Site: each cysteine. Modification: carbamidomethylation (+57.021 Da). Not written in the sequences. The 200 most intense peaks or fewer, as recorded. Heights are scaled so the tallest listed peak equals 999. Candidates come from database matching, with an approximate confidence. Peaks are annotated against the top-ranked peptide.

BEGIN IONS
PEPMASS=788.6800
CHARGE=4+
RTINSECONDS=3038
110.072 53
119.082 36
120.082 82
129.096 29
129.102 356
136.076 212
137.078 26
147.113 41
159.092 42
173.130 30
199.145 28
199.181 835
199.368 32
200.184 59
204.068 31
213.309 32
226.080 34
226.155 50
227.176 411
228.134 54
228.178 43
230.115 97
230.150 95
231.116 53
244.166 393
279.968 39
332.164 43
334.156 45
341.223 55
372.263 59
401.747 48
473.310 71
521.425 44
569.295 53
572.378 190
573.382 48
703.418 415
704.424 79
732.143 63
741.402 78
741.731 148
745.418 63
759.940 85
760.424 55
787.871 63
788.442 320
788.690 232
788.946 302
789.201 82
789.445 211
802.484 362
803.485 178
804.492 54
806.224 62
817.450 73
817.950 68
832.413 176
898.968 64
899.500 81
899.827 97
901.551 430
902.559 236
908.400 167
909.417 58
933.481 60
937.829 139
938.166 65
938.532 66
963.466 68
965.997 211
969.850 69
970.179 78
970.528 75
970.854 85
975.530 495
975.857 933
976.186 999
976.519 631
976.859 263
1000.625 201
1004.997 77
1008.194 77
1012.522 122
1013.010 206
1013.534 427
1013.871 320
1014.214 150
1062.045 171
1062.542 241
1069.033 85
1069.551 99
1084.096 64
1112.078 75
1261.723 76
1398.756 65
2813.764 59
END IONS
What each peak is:
- 147.113: y1 +K
- 244.166: y2 +P
- 372.263: y3 +K
- 473.310: y4 +T
- 572.378: y5 +V
- 703.418: y6 +M
- 802.484: y7 +V
- 401.747: y7(2+)
- 901.551: y8 +V
- 1000.625: y9 +V
- 1261.723: y11 +NF
- 759.940: y13(2+) +EK
- 817.450: y14(2+) +D
- 1084.096: y18(2+)
- 732.143: y25(4+)
- 1013.534: y26(3+) +L
- 227.176: b2 +IL
- 129.102: y1-H2O
- 226.155: y2-H2O
- 199.181: a2
- 199.145: int. VV
- 230.150: int. TK
- 231.116: int. VM
- 332.164: int. MVT
- 120.082: imm. F
- 136.076: imm. Y
- 137.078: imm. Y isotope
- 200.184: a2 isotope
- 228.178: b2 isotope
- 573.382: y5 isotope
- 704.424: y6 isotope
- 803.485: y7 isotope
- 804.492: y7 2nd isotope
- 817.950: y14(2+) isotope
- 902.559: y8 isotope
- 1013.871: y26(3+) isotope
- 1014.214: y26(3+) 2nd isotope
Peptide: ILN[Deamidated]DDTALKEYKIDEKNFVVVMVTKPK
Assignment confidence: leaning
Lower-ranked matches: ILNDDTALKEYKIDEKNFVVVMVTKPK via the M+1 peak (doubtful)
Either deamidation, or the instrument picked a heavier isotope.
Protein: UV excision repair protein RAD23 homolog B (RAD23B, P54727)
Observed mass: 3150.691 Da

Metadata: Source organism: Homo sapiens. Proteins were proteolysed with trypsin. Fragmentation method: HCD.